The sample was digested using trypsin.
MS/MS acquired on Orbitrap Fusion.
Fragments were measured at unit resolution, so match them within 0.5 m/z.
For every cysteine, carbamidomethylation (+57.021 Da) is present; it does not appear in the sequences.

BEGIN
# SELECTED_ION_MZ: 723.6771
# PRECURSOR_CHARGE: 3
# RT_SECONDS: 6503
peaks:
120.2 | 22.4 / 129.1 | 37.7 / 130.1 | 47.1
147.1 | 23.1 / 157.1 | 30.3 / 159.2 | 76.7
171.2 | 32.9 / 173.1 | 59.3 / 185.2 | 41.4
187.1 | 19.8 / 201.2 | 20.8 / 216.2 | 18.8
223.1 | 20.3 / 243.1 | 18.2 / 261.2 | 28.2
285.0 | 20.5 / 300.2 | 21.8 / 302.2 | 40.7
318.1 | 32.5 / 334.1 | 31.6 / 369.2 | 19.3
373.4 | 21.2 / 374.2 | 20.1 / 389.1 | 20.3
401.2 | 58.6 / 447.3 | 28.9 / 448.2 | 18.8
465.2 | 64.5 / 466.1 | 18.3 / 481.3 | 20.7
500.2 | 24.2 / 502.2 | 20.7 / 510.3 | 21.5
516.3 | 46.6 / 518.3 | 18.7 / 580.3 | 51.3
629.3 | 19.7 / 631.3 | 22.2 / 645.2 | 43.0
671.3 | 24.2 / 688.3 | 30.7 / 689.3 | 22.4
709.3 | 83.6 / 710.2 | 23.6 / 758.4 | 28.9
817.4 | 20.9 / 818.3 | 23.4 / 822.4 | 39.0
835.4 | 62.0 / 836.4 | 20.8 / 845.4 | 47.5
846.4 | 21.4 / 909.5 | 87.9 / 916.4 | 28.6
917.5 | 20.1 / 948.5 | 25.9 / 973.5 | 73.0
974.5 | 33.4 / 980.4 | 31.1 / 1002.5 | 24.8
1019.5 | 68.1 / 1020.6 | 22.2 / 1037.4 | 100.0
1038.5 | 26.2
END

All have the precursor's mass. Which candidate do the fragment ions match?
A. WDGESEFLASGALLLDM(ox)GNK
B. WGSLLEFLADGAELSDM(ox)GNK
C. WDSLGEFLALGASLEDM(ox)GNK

C fits best.

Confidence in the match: firm
Explained peaks:
120.2 F immonium
129.1 y1-H2O
147.1 y1
159.2 W immonium
261.2 y2
300.2 y3-H2O
302.2 b2
318.1 y3
389.1 b3
447.3 y4-H2O
465.2 y4
466.1 y4 M+1
502.2 b4
510.3 y10-H2O 2+ or b9 2+
580.3 y5
631.3 b12 2+
688.3 b6
709.3 y6
710.2 y6 M+1
817.4 b7-H2O
822.4 y7
835.4 b7
836.4 b7 M+1
909.5 y8
948.5 b8
980.4 y9
1019.5 b9
1020.6 b9 M+1
1037.4 y10
1038.5 y10 M+1